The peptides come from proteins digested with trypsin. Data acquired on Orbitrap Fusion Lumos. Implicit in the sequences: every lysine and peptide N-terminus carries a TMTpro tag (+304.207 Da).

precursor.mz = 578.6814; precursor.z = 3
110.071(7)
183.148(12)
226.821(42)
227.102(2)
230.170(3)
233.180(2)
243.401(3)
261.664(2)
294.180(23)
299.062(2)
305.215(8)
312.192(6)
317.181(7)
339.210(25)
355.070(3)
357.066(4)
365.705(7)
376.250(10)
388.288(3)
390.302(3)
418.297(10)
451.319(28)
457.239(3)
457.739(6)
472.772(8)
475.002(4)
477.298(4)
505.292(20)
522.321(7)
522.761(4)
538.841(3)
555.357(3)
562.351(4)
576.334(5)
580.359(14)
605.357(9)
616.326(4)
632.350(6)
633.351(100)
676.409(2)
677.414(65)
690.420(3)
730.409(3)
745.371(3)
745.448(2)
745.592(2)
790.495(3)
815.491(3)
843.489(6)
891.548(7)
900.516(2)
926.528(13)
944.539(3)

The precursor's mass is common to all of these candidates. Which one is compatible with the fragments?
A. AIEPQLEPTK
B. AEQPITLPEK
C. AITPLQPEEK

B

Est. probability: 0.99
Annotation: 633.351 b3 | 677.414 y3 | 451.319 y1 | 339.210 y3^2+ | 294.180 internal PIT-H2O | 505.292 b2 | 580.359 y2 | 926.528 b6-H2O | 376.250 b1 | 605.357 a3 | 305.215 intact tag | 891.548 y5 | 312.192 internal PIT | 843.489 b5 | 562.351 y2-H2O | 477.298 a2 | 616.326 b3-NH3 | 790.495 y4 | 815.491 a5 | 730.409 b4 | 944.539 b6 | 227.102 internal PE